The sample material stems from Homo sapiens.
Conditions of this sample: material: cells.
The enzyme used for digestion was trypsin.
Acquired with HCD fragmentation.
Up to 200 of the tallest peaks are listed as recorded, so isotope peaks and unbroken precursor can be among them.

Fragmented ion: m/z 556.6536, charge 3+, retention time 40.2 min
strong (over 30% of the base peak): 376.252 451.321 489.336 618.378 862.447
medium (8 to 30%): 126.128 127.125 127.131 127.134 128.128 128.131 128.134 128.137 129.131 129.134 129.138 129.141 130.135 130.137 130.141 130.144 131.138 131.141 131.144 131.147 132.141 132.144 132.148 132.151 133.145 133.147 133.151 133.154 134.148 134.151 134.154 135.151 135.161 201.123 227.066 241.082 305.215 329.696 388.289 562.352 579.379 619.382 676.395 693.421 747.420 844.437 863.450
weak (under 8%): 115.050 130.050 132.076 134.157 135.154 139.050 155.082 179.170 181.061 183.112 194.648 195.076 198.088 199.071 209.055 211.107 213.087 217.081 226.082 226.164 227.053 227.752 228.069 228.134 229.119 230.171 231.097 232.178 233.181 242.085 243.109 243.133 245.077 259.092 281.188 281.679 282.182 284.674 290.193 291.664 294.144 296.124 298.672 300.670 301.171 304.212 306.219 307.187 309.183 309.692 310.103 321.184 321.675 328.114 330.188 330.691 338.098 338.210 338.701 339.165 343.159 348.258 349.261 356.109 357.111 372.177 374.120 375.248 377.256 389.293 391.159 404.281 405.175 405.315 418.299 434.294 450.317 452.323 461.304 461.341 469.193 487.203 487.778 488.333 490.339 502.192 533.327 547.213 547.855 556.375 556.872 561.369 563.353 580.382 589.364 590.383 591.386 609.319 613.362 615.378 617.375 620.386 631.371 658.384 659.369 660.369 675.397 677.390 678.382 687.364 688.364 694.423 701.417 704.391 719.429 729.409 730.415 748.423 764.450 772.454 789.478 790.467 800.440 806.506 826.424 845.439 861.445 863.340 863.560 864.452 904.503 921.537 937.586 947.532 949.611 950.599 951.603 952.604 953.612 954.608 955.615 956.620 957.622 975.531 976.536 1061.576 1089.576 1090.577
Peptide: [TMTpro]-ALEEDLNQK[TMTpro]
Confidence: confident, 99%
Alternatives: n/a
Theoretical neutral mass: 1666.9387 Da
Precursor error: +0.2 ppm
Share of listed intensity explained: 84%
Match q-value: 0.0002
Source protein: Serine/threonine-protein kinase 10 (STK10, O94804)
Organism: Homo sapiens
Neutral mass: 1666.939 Da
Stretches of unproven order: none
Explained peaks: {"126.128": "tag reporter", "127.125": "tag reporter", "127.131": "tag reporter", "127.134": "tag reporter", "128.128": "tag reporter", "128.131": "tag reporter", "128.134": "tag reporter", "128.137": "tag reporter", "129.131": "tag reporter", "129.134": "tag reporter", "129.138": "tag reporter", "129.141": "tag reporter", "130.135": "tag reporter", "130.137": "tag reporter", "130.141": "tag reporter", "130.144": "tag reporter", "131.138": "tag reporter", "131.141": "tag reporter", "131.144": "tag reporter", "131.147": "tag reporter", "132.141": "tag reporter", "132.144": "tag reporter", "132.148": "tag reporter", "132.151": "tag reporter", "133.145": "tag reporter", "133.147": "tag reporter", "133.151": "tag reporter", "133.154": "tag reporter", "134.148": "tag reporter", "134.151": "tag reporter", "134.154": "tag reporter", "134.157": "tag reporter", "135.151": "tag reporter", "135.154": "tag reporter", "135.161": "tag reporter", "201.123": "int DL-CO", "217.081": "int ED-CO", "226.164": "y1²⁺", "227.066": "int ED-H2O", "228.069": "int ED-H2O 13C", "228.134": "int LN", "229.119": "int DL", "231.097": "int EE-CO", "241.082": "int EE-H2O", "242.085": "int EE-H2O 13C", "243.109": "int NQ", "243.133": "int LE", "245.077": "int ED", "259.092": "int EE", "281.679": "y2-NH3²⁺", "282.182": "y2-NH3²⁺ 13C", "290.193": "y2²⁺", "305.215": "intact tag", "306.219": "intact tag 13C", "338.701": "y3-NH3²⁺", "343.159": "int DLN", "348.258": "a1", "349.261": "a1 13C", "356.109": "int EED-H2O", "357.111": "int EED-H2O 13C", "372.177": "int LEE", "374.120": "int EED", "376.252": "b1", "377.256": "b1 13C", "434.294": "y1-NH3", "451.321": "y1", "452.323": "y1 13C", "461.341": "a2", "487.203": "int LEED", "489.336": "b2", "490.339": "b2 13C", "561.369": "y2-H2O", "562.352": "y2-NH3", "563.353": "y2-NH3 13C", "579.379": "y2", "580.382": "y2 13C", "590.383": "a3", "591.386": "a3 13C", "618.378": "b3", "619.382": "b3 13C", "620.386": "b3 13C2", "676.395": "y3-NH3", "693.421": "y3", "694.423": "y3 13C", "719.429": "a4", "729.409": "b4-H2O", "730.415": "b4-H2O 13C", "747.420": "b4", "748.423": "b4 13C", "789.478": "y4-NH3", "806.506": "y4", "844.437": "b5-H2O", "845.439": "b5-H2O 13C", "862.447": "b5", "863.450": "b5 13C", "864.452": "b5 13C2", "904.503": "y5-NH3", "921.537": "y5", "947.532": "a6", "975.531": "b6", "976.536": "b6 13C", "1061.576": "a7", "1089.576": "b7", "1090.577": "b7 13C"}